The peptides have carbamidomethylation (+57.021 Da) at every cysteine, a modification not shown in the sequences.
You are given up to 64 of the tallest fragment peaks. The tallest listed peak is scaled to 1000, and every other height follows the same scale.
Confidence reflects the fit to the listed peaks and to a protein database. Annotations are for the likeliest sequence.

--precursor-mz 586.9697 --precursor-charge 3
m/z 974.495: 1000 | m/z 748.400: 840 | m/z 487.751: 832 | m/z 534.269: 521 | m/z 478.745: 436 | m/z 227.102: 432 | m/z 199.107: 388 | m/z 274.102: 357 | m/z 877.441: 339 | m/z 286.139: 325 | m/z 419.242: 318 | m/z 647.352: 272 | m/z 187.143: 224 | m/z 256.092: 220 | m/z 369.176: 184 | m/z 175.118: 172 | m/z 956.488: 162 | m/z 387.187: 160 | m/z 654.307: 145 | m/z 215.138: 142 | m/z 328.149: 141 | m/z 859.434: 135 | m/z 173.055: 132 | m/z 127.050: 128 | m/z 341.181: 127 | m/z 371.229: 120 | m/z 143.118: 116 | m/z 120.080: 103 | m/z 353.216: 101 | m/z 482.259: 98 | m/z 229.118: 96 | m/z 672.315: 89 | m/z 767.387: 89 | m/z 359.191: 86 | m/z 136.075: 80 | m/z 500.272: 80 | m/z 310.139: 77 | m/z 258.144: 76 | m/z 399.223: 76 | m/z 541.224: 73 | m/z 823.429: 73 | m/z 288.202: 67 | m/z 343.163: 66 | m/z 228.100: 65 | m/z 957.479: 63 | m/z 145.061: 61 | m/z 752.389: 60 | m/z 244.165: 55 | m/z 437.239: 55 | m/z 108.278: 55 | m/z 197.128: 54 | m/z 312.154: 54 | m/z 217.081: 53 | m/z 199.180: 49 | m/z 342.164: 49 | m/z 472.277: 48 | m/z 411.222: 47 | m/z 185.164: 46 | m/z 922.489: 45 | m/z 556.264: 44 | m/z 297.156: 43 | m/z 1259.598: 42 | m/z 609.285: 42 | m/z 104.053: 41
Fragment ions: y(1) = 175.118, y(2) = 288.202, y(3) = 419.242, y(4) = 534.269, y(5) = 647.352, y(6) = 748.400, y(7) = 877.441, y(8) = 974.495, y(8) 2+ = 487.751, b(2) = 173.055, b(3) = 274.102, b(4) = 387.187, b(5) = 500.272, b(7) = 672.315, y(7)-H2O = 859.434, y(8)-H2O = 956.488, y(8)-H2O 2+ = 478.745, b(3)-H2O = 256.092, b(4)-H2O = 369.176, b(5)-H2O = 482.259, b(7)-H2O = 654.307, b(8)-H2O = 767.387, a(2) = 145.061, a(4) = 359.191, a(5) = 472.277, internal TL-CO = 187.143, internal TL-H2O = 197.128, internal PE-CO = 199.107, internal TL = 215.138, internal DT = 217.081, internal PE = 227.102, internal ID = 229.118, internal IDG = 286.139, internal PET-H2O = 310.139, internal PET = 328.149, internal LIDG = 399.223, internal PETLD = 556.264, immonium M = 104.053
Sequence: GDTLIDGIPETLDMLR - 0.99
Modifications: none; Monoisotopic mass: 1757.8870 Da; Precursor error: +0.2 ppm; Intensity explained: 83%; Backbone bonds with an ion: 13 of 15; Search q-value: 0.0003; Observed mass: 1757.887 Da; Residues whose order the peaks leave open: G1-D2, D6-G7

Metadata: Sampled organism(s): Marchantia polymorpha. Conditions of this sample: run type: fraction series; material: thallus with rhizoids; pooled conditions: Tak-1, Tak-2, Mpfer-1, Mpmri-1; extract: strong cation exchange fractionation; fraction: SCX fraction 5. Protease: trypsin. Fragment spectra were generated by HCD and measured on Q Exactive Plus.